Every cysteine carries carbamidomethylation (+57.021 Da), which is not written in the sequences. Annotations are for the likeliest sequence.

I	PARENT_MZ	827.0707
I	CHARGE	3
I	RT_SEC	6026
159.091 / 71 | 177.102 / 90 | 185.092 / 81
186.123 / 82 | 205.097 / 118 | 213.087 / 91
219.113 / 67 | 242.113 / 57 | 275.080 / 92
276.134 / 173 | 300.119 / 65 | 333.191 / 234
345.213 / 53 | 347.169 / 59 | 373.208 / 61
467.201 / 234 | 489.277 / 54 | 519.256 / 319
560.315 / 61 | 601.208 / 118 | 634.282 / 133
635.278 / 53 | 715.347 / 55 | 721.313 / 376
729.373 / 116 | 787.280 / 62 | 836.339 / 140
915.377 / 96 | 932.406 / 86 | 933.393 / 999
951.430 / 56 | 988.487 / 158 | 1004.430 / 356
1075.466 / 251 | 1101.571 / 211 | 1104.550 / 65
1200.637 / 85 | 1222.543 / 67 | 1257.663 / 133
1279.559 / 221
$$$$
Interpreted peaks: 333.191 (y2) | 519.256 (y4) | 634.282 (y5) | 721.313 (y6) | 836.339 (y7) | 933.393 (y8) | 467.201 (y8(2+)) | 1004.430 (y9) | 1075.466 (y10) | 1222.543 (y11) | 1279.559 (y12) | 186.123 (b2) | 729.373 (b7) | 988.487 (b10) | 1101.571 (b11) | 1200.637 (b12) | 1257.663 (b13) | 915.377 (y8-H2O) | 177.102 (int(GF-CO)) | 185.092 (int(PD-CO)) | 205.097 (int(GF)) | 213.087 (int(PD)) | 219.113 (int(FA)) | 275.080 (int(NC)) | 276.134 (int(GFA)) | 300.119 (int(PDS)) | 347.169 (int(GFAA)) | 373.208 (int(TTGL)) | 601.208 (int(PDSN(deam)GE)) | 159.091 (W immonium)
Likeliest peptide: GKLNCGVTTGLVGFAAPDSN(deam)GEWK (99%)
Calculated monoisotopic mass: 2478.1849 Da
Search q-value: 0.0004
Protein: Glutamate/glutamine/aspartate/asparagine ABC transporter, periplasmic substrate-binding protein (SPO0519, Q5LW24)
Location: 74-97
Protein's organism: Ruegeria pomeroyi
Observed mass: 2478.190 Da

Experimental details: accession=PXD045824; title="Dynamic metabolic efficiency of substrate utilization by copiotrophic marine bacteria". Species in the dataset: Alteromonas macleodii and Ruegeria pomeroyi DSS-3. Conditions of this sample: strain: DSS-3; material: cells; medium: acetate. The digestion used trypsin. Instrument | Orbitrap Fusion.